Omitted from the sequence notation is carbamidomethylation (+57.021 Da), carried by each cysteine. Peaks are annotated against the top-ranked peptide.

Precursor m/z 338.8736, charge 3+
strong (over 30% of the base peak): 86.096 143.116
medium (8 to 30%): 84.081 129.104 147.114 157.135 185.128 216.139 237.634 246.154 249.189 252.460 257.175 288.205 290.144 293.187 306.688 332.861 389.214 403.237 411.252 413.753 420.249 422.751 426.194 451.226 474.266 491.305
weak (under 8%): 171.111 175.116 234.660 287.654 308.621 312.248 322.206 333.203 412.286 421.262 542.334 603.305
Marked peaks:
y1	175.116
y2	288.205
y3	403.237
y4	474.266
y4++	237.634
y5	603.305
y7++	422.751
b2	171.111
b4	412.286
b6++	306.688
a2	143.116
parent-H2O+++	332.861
imm K-NH3	84.081
imm L/I	86.096
Putative peptide: GLKLEADLR
Posterior probability: 90%
Modified residues: none
Calculated mass: 1013.5869 Da
Precursor mass error: +11.8 ppm
Explained intensity: 51%
Protein match: Protein FLX-like 3 (L484_004540, W9SJA0)
Protein positions: 105-113
Observed mass: 1013.599 Da
Residues the ladder does not order: G1-L2, K3-L4

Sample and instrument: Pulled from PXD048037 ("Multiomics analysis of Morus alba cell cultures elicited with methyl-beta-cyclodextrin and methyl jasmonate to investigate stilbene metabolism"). Taxonomy: Morus alba. Experimental condition: material: suspension culture cells; extract: total protein, phenol extraction, tryptic digest; time: 24 h. Peptides were generated by digestion with trypsin. Fragmentation by CID; spectra measured on 6550 iFunnel Q-TOF LC/MS.